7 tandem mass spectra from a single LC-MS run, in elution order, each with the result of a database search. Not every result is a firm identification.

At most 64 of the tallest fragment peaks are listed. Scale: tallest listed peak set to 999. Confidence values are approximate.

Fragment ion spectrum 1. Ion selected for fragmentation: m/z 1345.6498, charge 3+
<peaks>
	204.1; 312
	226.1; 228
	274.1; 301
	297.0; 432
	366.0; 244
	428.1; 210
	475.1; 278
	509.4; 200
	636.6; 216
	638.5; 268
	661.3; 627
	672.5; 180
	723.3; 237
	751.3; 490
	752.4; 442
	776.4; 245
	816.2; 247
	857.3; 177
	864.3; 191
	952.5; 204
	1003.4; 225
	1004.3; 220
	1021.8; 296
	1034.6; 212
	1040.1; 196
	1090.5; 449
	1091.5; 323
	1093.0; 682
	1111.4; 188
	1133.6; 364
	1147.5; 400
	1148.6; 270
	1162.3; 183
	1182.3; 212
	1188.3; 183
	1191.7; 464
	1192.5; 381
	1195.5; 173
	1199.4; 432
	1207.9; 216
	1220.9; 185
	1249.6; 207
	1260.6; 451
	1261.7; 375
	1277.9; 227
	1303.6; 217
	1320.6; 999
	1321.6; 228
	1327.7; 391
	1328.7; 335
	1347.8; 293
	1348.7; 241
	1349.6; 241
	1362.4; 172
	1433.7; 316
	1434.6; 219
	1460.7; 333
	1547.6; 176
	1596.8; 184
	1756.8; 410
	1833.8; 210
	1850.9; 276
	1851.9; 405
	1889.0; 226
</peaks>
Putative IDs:
* VTNGEHLPADLISLSSSEPQAMC(cam)YIETSNLDGETNLK via the M+1 peak (fair)
* VTNGEHLPADLISLSSSEPQ(deam)AMC(cam)YIETSNLDGETNLK (speculative)
Deamidation and a 13C precursor both add about 1 Da.
Species: Homo sapiens
Peak assignments (best match): {"y4": 475.1, "y6": 661.3, "y7": 776.4, "y9": 1003.4, "y10": 1090.5, "y11": 1191.7, "y12": 1320.6, "y13": 1433.7, "y14": 1596.8, "y15": 1756.8, "b7": 751.3, "b10": 1034.6, "b11": 1147.5, "b12": 1260.6, "b13": 1347.8, "b14": 1460.7, "b18": 1850.9, "y12-NH3": 1303.6, "b18-NH3": 1833.8, "y10 isotope": 1091.5, "b11 isotope": 1148.6, "y11 isotope": 1192.5, "b12 isotope": 1261.7, "y12 isotope": 1321.6, "b13 isotope": 1348.7, "y13 isotope": 1434.6}

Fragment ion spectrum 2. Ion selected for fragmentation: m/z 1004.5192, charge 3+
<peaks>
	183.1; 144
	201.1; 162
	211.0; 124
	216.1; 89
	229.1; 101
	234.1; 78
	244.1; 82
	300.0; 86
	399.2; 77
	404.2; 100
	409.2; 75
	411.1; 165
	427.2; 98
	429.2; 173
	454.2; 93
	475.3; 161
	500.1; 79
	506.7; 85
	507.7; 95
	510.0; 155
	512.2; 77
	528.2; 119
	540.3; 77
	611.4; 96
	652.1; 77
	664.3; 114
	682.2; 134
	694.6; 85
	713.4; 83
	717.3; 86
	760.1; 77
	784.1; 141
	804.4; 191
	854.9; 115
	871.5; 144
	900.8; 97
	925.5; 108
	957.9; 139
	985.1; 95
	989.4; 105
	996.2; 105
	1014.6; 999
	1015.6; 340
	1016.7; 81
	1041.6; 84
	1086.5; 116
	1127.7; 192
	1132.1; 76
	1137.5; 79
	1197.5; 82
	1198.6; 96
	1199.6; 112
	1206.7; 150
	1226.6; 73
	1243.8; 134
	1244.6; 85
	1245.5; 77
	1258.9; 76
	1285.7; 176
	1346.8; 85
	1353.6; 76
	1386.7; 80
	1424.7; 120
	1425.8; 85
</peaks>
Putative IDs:
* EVEAVIPDHCIFASNTSALPISEIAAVSK (firm)
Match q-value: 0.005
Species: Homo sapiens
Peak assignments: {"y2": 234.1, "y4": 404.2, "y5": 475.3, "y7": 717.3, "y8": 804.4, "y10": 1014.6, "y11": 1127.7, "y12": 1198.6, "y13": 1285.7, "y14": 1386.7, "y22++": 1137.5, "b2": 229.1, "b4": 429.2, "b5": 528.2, "b8++": 427.2, "b11": 1206.7, "b12": 1353.6, "b13": 1424.7, "y2-H2O": 216.1, "b4-H2O": 411.1, "b16-H2O++": 854.9, "a2": 201.1, "y10 isotope": 1015.6, "b13 isotope": 1425.8}

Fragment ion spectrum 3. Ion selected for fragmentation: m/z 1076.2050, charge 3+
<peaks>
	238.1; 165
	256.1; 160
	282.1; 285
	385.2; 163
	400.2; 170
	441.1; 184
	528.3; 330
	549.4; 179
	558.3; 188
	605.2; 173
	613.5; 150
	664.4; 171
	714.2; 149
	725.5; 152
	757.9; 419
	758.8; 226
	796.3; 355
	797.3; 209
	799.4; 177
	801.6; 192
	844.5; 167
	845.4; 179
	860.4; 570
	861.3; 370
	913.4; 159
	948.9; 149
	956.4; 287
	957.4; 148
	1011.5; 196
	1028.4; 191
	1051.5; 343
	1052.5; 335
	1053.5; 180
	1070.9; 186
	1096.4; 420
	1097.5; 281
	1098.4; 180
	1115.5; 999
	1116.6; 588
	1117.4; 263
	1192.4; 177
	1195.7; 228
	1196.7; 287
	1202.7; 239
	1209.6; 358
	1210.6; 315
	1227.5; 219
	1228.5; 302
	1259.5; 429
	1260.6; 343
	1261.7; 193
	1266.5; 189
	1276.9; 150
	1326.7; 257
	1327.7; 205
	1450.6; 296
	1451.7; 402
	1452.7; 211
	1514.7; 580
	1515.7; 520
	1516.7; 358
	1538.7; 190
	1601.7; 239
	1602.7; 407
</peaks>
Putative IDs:
* AN(deam)NNIDALEASIVISVSPSAGSPSAP(ox)GSSMPIR (fair)
* AN(deam)NNIDALEASIVISVSPSAGSPSAPGSSM(ox)PIR (speculative)
* ANNN(deam)IDALEASIVISVSPSAGSPSAPGSSM(ox)PIR (speculative)
* ANN(deam)NIDALEASIVISVSPSAGSPSAPGSSM(ox)PIR (speculative)
The site of the modification is ambiguous.
Species: Homo sapiens
Peak assignments (best match): {"y3": 385.2, "y8": 860.4, "y11": 1115.5, "y12": 1202.7, "y13": 1259.5, "y16": 1514.7, "y16++": 757.9, "y17": 1601.7, "y17++": 801.6, "b5": 528.3, "b7": 714.2, "b9": 956.4, "b12": 1227.5, "b13": 1326.7, "b19++": 948.9, "y9-H2O": 913.4, "b12-H2O": 1209.6, "a8": 799.4, "y8 isotope": 861.3, "b9 isotope": 957.4, "y11 isotope": 1116.6, "b12-H2O isotope": 1210.6, "y13 isotope": 1260.6, "b13 isotope": 1327.7, "y16 isotope": 1515.7}

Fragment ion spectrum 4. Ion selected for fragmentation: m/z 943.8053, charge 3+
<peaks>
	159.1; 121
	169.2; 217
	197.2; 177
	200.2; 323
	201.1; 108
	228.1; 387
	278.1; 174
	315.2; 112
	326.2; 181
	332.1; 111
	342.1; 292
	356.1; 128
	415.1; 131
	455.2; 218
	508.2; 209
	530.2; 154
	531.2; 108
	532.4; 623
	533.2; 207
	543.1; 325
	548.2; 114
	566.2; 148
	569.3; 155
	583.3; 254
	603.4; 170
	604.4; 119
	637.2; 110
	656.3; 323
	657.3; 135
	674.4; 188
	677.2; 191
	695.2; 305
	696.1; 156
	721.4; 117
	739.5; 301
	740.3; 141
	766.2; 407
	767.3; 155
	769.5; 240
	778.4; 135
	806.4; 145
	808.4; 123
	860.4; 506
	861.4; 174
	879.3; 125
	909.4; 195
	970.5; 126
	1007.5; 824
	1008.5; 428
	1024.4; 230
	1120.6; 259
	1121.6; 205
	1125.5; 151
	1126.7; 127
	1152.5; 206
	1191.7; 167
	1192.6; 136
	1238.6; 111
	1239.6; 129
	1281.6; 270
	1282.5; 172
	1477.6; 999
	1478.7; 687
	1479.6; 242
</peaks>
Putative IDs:
* NINLQPMWQLLPVEQDTSNVTEMK via the M+1 peak (firm)
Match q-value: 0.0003
Species: Homo sapiens
Peak assignments: {"y2": 278.1, "y4": 508.2, "y6": 721.4, "y7": 808.4, "y8": 909.4, "y9": 1024.4, "y10": 1152.5, "y11": 1281.6, "y13": 1477.6, "y13++": 739.5, "b2": 228.1, "b3": 342.1, "b4": 455.2, "b5": 583.3, "b9": 1125.5, "b10": 1238.6, "b5-NH3": 566.2, "a2": 200.2, "W immonium": 159.1, "b9 isotope": 1126.7, "y11 isotope": 1282.5, "y13 isotope": 1478.7}

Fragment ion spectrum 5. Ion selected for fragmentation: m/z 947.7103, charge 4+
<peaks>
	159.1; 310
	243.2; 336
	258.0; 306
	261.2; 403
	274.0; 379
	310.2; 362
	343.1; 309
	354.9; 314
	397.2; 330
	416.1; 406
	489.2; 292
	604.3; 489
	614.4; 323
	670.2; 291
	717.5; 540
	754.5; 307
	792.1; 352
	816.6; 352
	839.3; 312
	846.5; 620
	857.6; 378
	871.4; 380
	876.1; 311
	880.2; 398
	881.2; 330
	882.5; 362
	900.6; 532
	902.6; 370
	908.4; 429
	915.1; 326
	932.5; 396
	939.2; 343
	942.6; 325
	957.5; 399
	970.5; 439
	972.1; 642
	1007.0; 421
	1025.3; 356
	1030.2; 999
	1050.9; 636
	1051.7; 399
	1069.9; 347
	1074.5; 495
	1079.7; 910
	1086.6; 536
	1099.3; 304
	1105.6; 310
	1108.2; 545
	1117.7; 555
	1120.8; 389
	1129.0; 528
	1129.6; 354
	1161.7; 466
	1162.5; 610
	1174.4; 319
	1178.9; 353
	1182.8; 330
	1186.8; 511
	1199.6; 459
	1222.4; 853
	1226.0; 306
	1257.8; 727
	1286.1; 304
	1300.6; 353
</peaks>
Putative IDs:
* LSIMTSENHLN(deam)NSDKEVDEVDAALSDLEITLEGGK (speculative)
* LSIMTSENHLNN(deam)SDKEVDEVDAALSDLEITLEGGK (speculative)
* LSIMTSEN(deam)HLNNSDKEVDEVDAALSDLEITLEGGK (speculative)
The site of the modification is ambiguous.
Peak assignments (best match): {"y3": 261.2, "y6": 604.3, "y7": 717.5, "y8": 846.5, "y10": 1074.5, "y11": 1161.7, "y34+++": 1226.0, "b17++": 957.5, "b19++": 1079.7, "b20++": 1129.0, "b21++": 1186.8, "b22++": 1222.4, "b23++": 1257.8, "y3-H2O": 243.2}

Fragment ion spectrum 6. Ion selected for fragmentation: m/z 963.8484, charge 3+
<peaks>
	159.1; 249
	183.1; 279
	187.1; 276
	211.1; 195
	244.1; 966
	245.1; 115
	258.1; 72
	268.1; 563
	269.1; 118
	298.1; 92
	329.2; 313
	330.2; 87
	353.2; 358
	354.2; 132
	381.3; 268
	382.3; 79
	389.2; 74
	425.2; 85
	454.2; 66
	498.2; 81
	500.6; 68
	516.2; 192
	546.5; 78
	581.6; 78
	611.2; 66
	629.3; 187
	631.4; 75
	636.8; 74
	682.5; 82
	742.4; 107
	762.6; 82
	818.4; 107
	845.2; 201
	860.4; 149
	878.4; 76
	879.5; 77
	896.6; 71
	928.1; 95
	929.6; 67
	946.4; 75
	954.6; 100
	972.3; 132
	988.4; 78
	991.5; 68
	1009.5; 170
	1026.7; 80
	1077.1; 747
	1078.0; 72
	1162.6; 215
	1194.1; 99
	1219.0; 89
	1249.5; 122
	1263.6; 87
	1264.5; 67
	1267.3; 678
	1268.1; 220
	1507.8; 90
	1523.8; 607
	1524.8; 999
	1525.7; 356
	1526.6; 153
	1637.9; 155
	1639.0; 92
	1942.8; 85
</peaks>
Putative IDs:
* SVGLPIGLPLSSMIPYTHFDVQ(deam)FLEK (tentative)
Peak assignments: {"y3": 389.2, "y7": 879.5, "y8": 1026.7, "y12": 1524.8, "y13": 1637.9, "y16": 1942.8, "y16++": 972.3, "y18++": 1077.1, "y21++": 1219.0, "y22++": 1267.3, "y22+++": 845.2, "b2": 187.1, "b3": 244.1, "b5": 454.2, "y2-H2O": 258.1, "y8-NH3": 1009.5, "y12-NH3": 1507.8, "b10-H2O": 929.6, "a2": 159.1, "a4": 329.2, "y12 isotope": 1525.7, "y13 isotope": 1639.0}

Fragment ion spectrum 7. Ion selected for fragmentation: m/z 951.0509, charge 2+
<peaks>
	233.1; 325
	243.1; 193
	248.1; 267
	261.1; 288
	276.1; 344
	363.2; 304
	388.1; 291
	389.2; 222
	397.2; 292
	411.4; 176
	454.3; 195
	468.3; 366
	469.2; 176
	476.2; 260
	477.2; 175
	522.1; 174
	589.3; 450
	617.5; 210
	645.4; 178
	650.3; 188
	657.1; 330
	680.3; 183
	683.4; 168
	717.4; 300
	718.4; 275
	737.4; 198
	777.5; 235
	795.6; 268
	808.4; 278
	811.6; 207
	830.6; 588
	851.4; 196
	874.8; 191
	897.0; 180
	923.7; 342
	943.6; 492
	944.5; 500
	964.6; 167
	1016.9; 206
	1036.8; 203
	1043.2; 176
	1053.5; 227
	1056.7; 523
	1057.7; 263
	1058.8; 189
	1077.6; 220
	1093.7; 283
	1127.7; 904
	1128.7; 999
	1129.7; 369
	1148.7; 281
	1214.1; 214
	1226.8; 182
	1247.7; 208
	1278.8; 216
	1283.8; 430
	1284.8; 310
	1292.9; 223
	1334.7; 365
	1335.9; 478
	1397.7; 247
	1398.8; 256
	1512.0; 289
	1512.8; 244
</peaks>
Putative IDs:
* IFQNNGVALLLQLLDTK via the M+1 peak (firm)
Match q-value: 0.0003
Species: Homo sapiens
Peak assignments: {"y2": 248.1, "y3": 363.2, "y4": 476.2, "y5": 589.3, "y6": 717.4, "y7": 830.6, "y8": 943.6, "y9": 1056.7, "y10": 1127.7, "y11": 1226.8, "y12": 1283.8, "y13": 1397.7, "y14": 1512.0, "b2": 261.1, "b3": 389.2, "y15-H2O++": 811.6, "b2-H2O": 243.1, "b10-NH3": 1053.5, "a2": 233.1, "y9 isotope": 1057.7, "y12 isotope": 1284.8, "y13 isotope": 1398.8, "y14 isotope": 1512.8}

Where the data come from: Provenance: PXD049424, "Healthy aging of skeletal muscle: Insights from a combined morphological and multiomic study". Taxon: Homo sapiens. Label-free proteomic profiling of healthy human skeletal muscle biopsies from two groups, to describe molecular differences in muscle under physiological conditions. The proteomes of the two groups were compared as part of a combined morphological, transcriptomic and proteomic study. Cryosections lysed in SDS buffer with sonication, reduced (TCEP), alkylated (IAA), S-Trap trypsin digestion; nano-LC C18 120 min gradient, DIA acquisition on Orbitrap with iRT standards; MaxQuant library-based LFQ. The sample: material: skeletal muscle biopsy; clinical group: healthy (no neuromuscular disorder); extract: whole tissue protein lysate, tryptic digest. The digest was prepared with trypsin. The spectra come from Orbitrap Fusion Lumos, and fragmentation was by HCD. Fragments were measured at unit resolution, so match them within 0.5 m/z.